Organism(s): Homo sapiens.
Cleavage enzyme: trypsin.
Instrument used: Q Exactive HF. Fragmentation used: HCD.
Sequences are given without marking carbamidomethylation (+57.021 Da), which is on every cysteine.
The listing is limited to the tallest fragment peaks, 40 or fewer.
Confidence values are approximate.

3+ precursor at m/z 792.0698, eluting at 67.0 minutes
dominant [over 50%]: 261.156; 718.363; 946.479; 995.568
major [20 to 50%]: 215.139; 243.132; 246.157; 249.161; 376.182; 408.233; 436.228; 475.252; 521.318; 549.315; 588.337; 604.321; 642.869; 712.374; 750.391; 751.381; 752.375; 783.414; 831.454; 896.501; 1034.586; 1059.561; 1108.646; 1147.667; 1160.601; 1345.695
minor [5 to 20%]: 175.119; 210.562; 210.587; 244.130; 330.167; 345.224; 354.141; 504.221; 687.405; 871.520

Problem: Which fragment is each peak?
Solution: y1 175.119 | a2 215.139 | b2 243.132 | y2 246.157 | b3 330.167 | y3 345.224 | b5 504.221 | y5 604.321 | y6 718.363 | y7 831.454 | y8 946.479 | y9 1059.561 | y10 1160.601 | y12 1345.695

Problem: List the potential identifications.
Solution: IESSSPTVVEGQTLDLNCVVAR (secure, 99%)

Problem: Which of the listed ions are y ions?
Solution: y1, y2, y3, y5, y6, y7, y8, y9, y10 and y12.